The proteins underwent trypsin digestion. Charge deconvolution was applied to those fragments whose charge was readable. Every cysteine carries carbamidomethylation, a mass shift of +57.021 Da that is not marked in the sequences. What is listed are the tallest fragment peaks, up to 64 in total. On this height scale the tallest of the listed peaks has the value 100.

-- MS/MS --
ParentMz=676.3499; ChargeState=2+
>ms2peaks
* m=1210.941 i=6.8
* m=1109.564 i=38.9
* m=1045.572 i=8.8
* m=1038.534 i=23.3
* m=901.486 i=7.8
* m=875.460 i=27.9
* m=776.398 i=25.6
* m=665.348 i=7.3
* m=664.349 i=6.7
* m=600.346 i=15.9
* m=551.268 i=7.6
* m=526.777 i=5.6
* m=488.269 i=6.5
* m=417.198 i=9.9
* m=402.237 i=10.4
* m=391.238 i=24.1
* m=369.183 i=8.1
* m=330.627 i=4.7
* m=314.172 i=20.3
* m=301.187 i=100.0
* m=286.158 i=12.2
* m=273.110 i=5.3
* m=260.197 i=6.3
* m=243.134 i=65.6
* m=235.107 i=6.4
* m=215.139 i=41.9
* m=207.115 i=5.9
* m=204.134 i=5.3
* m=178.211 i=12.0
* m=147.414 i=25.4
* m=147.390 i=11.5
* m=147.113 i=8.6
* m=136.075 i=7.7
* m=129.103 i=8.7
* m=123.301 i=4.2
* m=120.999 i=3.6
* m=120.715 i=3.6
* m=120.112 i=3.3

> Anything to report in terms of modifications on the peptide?
Yes. Present: oxidation on M6.

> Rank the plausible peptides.
LEAYVM(ox)NLTPGK
Assignment confidence: very strong

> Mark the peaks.
y3 = 301.187, b2 = 243.134, a2 = 215.139, y10 = 1109.564, y8 = 875.460, y7 = 776.398, y9 = 1038.534, b3 = 314.172, y4 = 402.237, y10-CH4SO = 1045.572, y1-H2O = 129.103, y1 = 147.113, imm Y = 136.075, int(AY) = 235.107, int(AY-CO) = 207.115, y2 = 204.134

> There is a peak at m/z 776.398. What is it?
Ion: y7. m/z: 776.398. Corresponds to the last 7 residues (MNLTPGK), charge 1+.

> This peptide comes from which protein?
Contactin (LOC113500766, A0A7E5WB93, Trichoplusia ni), residues 1236 to 1247.

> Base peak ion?
At m/z 301.187 the ion is y3, which denotes the last 3 residues (PGK), charge 1+.

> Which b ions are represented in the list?
b2 and b3.